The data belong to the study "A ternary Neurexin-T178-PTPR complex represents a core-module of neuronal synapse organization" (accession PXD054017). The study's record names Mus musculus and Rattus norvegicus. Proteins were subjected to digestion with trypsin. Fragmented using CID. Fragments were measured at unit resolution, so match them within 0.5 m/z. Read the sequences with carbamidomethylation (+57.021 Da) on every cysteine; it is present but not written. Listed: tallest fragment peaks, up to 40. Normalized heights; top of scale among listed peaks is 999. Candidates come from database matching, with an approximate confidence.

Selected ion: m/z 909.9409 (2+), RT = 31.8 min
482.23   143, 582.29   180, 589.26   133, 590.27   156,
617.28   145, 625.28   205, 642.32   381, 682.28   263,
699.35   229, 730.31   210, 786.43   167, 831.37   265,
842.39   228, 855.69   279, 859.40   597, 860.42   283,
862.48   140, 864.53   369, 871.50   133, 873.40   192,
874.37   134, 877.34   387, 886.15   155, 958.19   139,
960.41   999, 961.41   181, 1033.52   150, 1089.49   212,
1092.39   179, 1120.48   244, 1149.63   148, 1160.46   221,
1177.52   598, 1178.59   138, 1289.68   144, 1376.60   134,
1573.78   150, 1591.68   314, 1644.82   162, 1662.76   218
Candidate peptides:
1) RASQSSLESSSGPPCIR - 0.99
Elemental formula: C72H123N25O28S | Matched intensity: 75% | Bond coverage: 12 of 16 | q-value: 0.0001
Marked peaks:
589.26 → a6+
617.28 → b6+
625.28 → y5-NH3+
642.32 → y5+
682.28 → y6-NH3+
699.35 → y6+
730.31 → b7+
786.43 → y7+
831.37 → a8+
842.39 → b8-NH3+
859.40 → b8+
860.42 → b8+ iso1
873.40 → y8+
874.37 → y8+ iso1
960.41 → y9+
961.41 → y9+ iso1
1033.52 → b10+
1089.49 → y10+
1120.48 → b11+
1160.46 → b12-NH3+
1177.52 → b12+
1178.59 → b12+ iso1
1289.68 → y12+
1376.60 → y13+
1573.78 → y15-H2O+
1591.68 → y15+
1644.82 → b16+
1662.76 → y16+